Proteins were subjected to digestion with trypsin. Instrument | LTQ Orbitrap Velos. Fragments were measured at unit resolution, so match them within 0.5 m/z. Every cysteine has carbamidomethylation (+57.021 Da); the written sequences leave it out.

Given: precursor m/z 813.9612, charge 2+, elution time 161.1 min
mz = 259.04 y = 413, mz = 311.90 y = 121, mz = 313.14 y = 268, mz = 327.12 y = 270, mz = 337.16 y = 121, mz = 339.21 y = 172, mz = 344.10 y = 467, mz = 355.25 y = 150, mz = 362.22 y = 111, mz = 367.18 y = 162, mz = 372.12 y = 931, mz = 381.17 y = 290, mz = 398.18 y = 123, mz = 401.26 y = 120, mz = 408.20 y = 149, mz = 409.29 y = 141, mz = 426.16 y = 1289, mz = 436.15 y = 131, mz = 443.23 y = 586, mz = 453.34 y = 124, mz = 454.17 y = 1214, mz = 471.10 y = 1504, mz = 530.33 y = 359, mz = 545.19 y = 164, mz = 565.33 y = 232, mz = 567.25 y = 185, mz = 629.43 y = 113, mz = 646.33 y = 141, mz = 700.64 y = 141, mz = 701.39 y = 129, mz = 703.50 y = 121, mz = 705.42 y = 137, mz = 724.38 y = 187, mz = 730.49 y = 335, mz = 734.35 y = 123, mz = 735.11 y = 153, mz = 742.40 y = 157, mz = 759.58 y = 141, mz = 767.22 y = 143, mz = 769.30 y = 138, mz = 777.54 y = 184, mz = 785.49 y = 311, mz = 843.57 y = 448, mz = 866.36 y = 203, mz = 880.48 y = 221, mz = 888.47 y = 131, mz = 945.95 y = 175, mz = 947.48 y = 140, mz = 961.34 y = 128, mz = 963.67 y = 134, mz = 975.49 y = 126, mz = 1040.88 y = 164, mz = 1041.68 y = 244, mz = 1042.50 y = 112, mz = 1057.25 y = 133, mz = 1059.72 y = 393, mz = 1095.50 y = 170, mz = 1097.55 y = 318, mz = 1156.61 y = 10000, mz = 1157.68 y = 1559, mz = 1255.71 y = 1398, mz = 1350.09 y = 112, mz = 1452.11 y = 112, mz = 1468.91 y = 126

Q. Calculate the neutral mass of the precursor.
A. Take the m/z, subtract 1.00728, multiply what remains by 2, and you get 1625.908 Da.

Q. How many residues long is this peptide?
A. It contains 15 residues.

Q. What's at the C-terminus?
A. Arginine, i.e. R.

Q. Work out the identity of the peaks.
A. y4 530.33; y6 +TV 730.49; y7 +I 843.57; y9 +SE 1059.72; y10 +P 1156.61; y11 +V 1255.71; b3 +SGN 259.04; b4 +I 372.12; b5 +V 471.10; b11 1097.55; y9-H2O 1041.68; b5-NH3 454.17; b9-NH3 880.48; a4 344.10; a5 443.23; y9-H2O M+1 1042.50; y10 M+1 1157.68

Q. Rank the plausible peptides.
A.
1) SGNIVPSEITVELLR 99%

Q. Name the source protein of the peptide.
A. adenylate kinase (CGC20_9500, A0A3S5H5D7), residues 71 to 85.

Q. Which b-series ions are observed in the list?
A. b3, b4, b5 and b11.

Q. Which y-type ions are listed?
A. y4, y6, y7, y9, y10 and y11.

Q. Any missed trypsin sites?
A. None.